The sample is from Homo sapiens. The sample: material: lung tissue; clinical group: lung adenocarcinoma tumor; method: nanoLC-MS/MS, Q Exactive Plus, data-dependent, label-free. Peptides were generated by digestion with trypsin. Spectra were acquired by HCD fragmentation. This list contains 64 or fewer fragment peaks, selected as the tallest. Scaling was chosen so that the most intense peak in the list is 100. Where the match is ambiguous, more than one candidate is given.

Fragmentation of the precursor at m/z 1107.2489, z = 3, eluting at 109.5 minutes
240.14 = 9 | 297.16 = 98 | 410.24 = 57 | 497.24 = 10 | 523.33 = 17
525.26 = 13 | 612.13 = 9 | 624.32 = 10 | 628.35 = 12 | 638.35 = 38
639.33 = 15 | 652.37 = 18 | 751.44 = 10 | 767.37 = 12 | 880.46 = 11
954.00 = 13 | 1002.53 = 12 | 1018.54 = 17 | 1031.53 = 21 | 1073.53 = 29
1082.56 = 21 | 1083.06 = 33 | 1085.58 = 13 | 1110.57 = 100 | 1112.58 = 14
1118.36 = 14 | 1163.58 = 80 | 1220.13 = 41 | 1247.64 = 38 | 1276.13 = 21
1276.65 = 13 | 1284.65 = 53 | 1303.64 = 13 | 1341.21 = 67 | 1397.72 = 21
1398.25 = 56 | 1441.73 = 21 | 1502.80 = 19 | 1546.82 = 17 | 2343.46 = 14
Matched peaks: 639.33 (y5); 767.37 (y6); 1110.57 (y9); 1247.64 (y10); 624.32 (y10^2+); 1502.80 (y13); 954.00 (y17^2+); 1163.58 (y20^2+); 1220.13 (y21^2+); 1284.65 (y22^2+); 1341.21 (y23^2+); 1397.72 (y24^2+); 525.26 (b5); 638.35 (b6); 751.44 (b7); 1073.53 (y19-17^2+); 1276.13 (y22-17^2+); 297.16 (PAQ internal); 410.24 (LPAQ internal); 523.33 (PAQLL internal); 652.37 (PAQLLE internal)
Sequence: DLPAQLLELYQQGFSLAALHPFVQPTHER isolated at M+1 [fairly high]
Formula: C153H232N40O43
From protein: Raftlin (RFTN1, Q14699)
Residues: 64-92
Protein's organism: Homo sapiens
Observed mass: 3318.725 Da (M+1 peak)